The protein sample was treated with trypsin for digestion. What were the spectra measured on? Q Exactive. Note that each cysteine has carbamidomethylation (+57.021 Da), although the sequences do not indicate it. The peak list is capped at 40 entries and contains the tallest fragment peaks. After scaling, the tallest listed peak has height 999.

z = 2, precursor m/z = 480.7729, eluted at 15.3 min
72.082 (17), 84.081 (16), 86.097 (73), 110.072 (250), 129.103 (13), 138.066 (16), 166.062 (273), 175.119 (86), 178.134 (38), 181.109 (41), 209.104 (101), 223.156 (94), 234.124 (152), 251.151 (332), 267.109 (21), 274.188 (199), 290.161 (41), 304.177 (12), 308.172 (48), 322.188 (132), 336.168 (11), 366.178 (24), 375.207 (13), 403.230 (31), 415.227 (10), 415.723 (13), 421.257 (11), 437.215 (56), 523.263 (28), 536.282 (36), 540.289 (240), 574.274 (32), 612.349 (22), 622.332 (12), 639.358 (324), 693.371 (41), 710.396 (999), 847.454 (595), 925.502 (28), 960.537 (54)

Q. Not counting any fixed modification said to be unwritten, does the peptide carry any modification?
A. None to report.

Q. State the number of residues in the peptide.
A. Its length is 8 residues.

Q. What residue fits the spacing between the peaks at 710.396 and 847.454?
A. Observed 137.058, residue mass 137.059, matched to histidine (H).

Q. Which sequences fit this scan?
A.
1. IHAVHEVR (0.99)

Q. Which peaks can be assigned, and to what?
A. [(72.082, "imm(V)"), (86.097, "imm(L/I)"), (110.072, "imm(H)"), (175.119, "y1"), (181.109, "internal HA-CO"), (209.104, "internal HA"), (223.156, "a2"), (251.151, "b2"), (267.109, "internal HE"), (274.188, "y2"), (304.177, "b3-H2O"), (308.172, "internal HAV"), (322.188, "b3"), (366.178, "internal VHE"), (403.230, "y3"), (415.227, "y7-H2O(2+)"), (421.257, "b4"), (437.215, "internal AVHE"), (523.263, "y4-NH3"), (540.289, "y4"), (622.332, "y5-NH3"), (639.358, "y5"), (693.371, "y6-NH3"), (710.396, "y6"), (847.454, "y7"), (960.537, "precursor")]

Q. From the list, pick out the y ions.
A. y1, y2, y3, y4, y5, y6 and y7.